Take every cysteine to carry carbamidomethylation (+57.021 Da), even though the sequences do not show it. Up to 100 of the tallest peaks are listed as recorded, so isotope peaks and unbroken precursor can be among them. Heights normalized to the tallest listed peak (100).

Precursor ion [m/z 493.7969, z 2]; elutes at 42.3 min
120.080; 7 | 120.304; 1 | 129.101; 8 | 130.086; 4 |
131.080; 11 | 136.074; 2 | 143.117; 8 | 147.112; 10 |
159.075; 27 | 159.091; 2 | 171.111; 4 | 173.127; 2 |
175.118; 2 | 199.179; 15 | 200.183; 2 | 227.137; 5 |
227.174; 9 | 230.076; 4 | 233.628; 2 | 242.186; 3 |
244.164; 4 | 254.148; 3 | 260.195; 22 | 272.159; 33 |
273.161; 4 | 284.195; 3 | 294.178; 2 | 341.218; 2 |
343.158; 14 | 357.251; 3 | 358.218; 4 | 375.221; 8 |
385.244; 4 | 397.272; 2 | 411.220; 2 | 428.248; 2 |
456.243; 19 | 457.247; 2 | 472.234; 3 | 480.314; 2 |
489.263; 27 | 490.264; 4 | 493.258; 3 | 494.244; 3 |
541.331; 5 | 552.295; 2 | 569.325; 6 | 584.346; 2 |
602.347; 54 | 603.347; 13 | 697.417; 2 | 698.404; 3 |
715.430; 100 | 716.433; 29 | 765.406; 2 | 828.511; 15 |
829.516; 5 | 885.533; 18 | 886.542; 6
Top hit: TGILLNDLK [confident, 99%]
PTMs: none; Chemical formula: C44H79N11O14; Calculated monoisotopic mass: 985.5808 Da; Mass error: -1.6 ppm; Protein: PAP-associated domain-containing protein (C07D10.5, Q17780); Protein's organism: Caenorhabditis elegans; Observed mass: 985.579 Da; Residues the ladder does not order: none
Fragment annotation: 147.11 (y1); 260.20 (y2); 375.22 (y3); 489.26 (y4); 602.35 (y5); 715.43 (y6); 358.22 (y6^2+); 828.51 (y7); 885.53 (y8); 159.08 (b2); 272.16 (b3); 385.24 (b4); 129.10 (y1-H2O); 130.09 (y1-NH3); 242.19 (y2-H2O); 472.23 (y4-NH3); 697.42 (y6-H2O); 698.40 (y6-NH3); 254.15 (b3-H2O); 480.31 (b5-H2O); 131.08 (a2); 244.16 (a3); 143.12 (internal GI-CO); 171.11 (internal GI); 199.18 (internal IL-CO); 227.17 (internal IL); 230.08 (internal ND); 284.20 (internal GIL); 341.22 (internal LLN); 343.16 (internal LND); 456.24 (internal LLND); 200.18 (internal IL-CO 13C); 273.16 (b3 13C); 457.25 (internal LLND 13C); 490.26 (y4 13C); 603.35 (y5 13C); 716.43 (y6 13C); 829.52 (y7 13C); 886.54 (y8 13C)

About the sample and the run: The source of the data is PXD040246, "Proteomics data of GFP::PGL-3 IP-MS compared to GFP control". The sample originates from Caenorhabditis elegans. Experimental condition: material: embryos; treatment: heat stress (26 °C); extract: GFP-Trap immunoprecipitation. The protease here was trypsin. The fragmentation method was HCD, and the measurements were made on Orbitrap Exploris 480.